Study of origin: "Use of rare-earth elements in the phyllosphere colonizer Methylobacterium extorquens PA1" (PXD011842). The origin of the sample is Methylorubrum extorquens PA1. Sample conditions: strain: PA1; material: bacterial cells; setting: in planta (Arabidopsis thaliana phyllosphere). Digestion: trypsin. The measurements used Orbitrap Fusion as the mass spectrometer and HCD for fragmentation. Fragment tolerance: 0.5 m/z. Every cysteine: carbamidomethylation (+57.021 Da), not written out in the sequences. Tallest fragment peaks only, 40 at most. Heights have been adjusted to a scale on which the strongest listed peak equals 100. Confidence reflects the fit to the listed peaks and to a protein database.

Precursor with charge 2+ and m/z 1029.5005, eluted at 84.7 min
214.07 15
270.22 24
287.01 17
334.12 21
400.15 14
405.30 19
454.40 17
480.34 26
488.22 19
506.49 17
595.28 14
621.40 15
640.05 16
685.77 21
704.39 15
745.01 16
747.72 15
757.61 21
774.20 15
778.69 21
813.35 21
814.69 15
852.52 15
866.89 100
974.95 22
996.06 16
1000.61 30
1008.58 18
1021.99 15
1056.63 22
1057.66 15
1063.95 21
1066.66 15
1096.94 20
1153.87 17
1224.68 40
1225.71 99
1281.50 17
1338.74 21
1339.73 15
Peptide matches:
1. FADATLTNPAGFSGLDGTFR 90%
Chemical formula: C92H136N24O30
Share of listed intensity explained: 25%
Bond coverage: 8 of 19
Taxon: Methylorubrum extorquens
Neutral mass: 2056.986 Da
Stretches of unproven order: F1-D3, T5-T7, P9-A10, G11-F12, S13-L15, G17-R20
Fragment annotation:
- b3, 334.12
- b4, 405.30
- y4, 480.34
- b5-H2O, 488.22
- y5, 595.28
- y8, 852.52
- y10, 1056.63
- y10 isotope, 1057.66
- y12, 1224.68
- y13, 1338.74
- y13 isotope, 1339.73